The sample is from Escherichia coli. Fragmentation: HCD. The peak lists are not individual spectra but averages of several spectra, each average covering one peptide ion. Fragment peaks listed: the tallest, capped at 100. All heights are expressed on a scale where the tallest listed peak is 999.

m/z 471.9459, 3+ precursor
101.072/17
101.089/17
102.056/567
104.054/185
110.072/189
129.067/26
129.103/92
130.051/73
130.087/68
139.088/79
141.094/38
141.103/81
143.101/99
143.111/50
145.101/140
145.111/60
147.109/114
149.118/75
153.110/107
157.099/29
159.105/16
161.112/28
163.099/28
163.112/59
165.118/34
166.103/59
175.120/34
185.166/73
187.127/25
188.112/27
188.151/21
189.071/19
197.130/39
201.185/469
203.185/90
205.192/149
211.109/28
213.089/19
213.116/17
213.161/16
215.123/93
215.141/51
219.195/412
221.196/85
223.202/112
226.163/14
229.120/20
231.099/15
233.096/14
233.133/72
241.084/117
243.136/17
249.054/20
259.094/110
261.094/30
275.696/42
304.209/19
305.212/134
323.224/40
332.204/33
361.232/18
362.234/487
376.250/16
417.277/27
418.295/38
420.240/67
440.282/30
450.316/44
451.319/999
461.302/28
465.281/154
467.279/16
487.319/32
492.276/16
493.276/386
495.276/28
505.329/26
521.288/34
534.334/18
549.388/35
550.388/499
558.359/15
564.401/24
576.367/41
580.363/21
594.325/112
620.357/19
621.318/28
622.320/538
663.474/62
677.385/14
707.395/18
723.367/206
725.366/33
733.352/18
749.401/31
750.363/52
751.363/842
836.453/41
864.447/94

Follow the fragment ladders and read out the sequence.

Precursor: m/z 471.9459; charge: 3+; neutral mass: 1412.816 Da.

Start at 19.018 (water plus a proton) and follow the y series from the C-terminus:
y1 451.319: +432.301 = K(+304.21)
y2 550.388: +99.069 = V
y3 663.474: +113.086 = L/I
Beyond the last y ion, up to the whole peptide (MH+): 750.35 = a stretch of undetermined residues

b ladder (N-terminus first), start = proton (1.007):
b1 362.234: +361.227 = G with the terminal +304.21
b2 493.276: +131.042 = M
b3 622.320: +129.044 = E
b4 751.363: +129.043 = E
b5 864.447: +113.084 = L/I
Spacing between the final b ion and MH+ minus water: 531.37 = maybe K(+304.21) + V; order not shown

So the match is [+304.2054]-GMEEIVK[+304.2054], and its mass works out to 1412.816 Da. These steps cannot tell L from I.

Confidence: 98%
Marked peaks:
451.319	y1
751.363	b4
102.056	imm. E
622.320	b3
550.388	y2
362.234	b1
493.276	b2
723.367	a4
104.054	imm. M
465.281	a2
305.212	cleaved tag
241.084	int EE-H2O
594.325	a3
259.094	int EE
864.447	b5
185.166	int IV-CO
663.474	y3
215.141	int EI-CO
275.696	y2++
836.453	a5
261.094	int ME
733.352	b4-H2O
243.136	int EI
213.161	int IV
231.099	int EE-CO
233.096	int ME-CO
226.163	y1++